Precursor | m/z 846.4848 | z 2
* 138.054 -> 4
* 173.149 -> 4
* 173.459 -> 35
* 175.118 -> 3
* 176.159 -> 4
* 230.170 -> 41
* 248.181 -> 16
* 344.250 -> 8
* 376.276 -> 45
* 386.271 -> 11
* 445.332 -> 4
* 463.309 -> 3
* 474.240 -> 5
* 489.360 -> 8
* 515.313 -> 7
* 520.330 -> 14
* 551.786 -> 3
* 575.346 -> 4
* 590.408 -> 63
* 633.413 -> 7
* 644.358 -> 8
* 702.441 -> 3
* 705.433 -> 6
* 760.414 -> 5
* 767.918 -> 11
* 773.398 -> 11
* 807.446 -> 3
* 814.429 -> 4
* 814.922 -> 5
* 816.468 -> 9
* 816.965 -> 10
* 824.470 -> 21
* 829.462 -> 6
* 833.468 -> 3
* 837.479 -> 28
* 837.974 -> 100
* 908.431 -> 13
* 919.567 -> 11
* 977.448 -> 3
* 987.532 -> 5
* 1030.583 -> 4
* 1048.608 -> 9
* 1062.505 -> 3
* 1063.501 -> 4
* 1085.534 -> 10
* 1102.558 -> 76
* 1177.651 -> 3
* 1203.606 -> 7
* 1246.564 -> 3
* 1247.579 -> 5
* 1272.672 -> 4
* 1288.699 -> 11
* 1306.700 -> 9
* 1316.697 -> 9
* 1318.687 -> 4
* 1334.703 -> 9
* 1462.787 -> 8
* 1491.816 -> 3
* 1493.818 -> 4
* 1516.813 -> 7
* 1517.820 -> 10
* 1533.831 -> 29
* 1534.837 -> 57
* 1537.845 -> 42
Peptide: [TMT6plex]-REEETLDTIK[TMT6plex] (0.99)
Chemical formula: C67[13C]8H128N16[15N]2O25 | Calculated mass: 1690.9507 Da | Mass error: +2.6 ppm | Explained intensity: 54% | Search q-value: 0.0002 | Order taken from the database: T5-L6
What each peak is:
m/z 230.170: cleaved tag
m/z 376.276: y1
m/z 386.271: b1
m/z 489.360: y2
m/z 515.313: b2
m/z 551.786: b7^2+
m/z 590.408: y3
m/z 644.358: b3
m/z 705.433: y4
m/z 773.398: b4
m/z 837.479: prec-H2O^2+
m/z 837.974: prec-NH3^2+
m/z 919.567: y6
m/z 987.532: b6
m/z 1048.608: y7
m/z 1085.534: b7-NH3
m/z 1102.558: b7
m/z 1177.651: y8
m/z 1203.606: b8
m/z 1288.699: a9
m/z 1306.700: y9
m/z 1316.697: b9

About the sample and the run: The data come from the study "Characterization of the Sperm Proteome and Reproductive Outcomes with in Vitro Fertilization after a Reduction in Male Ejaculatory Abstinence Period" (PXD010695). This sample is of Homo sapiens origin. Sample details: material: sperm from semen; clinical group: normal. The proteins had been digested by trypsin. Fragmentation by HCD; spectra measured on Orbitrap Fusion.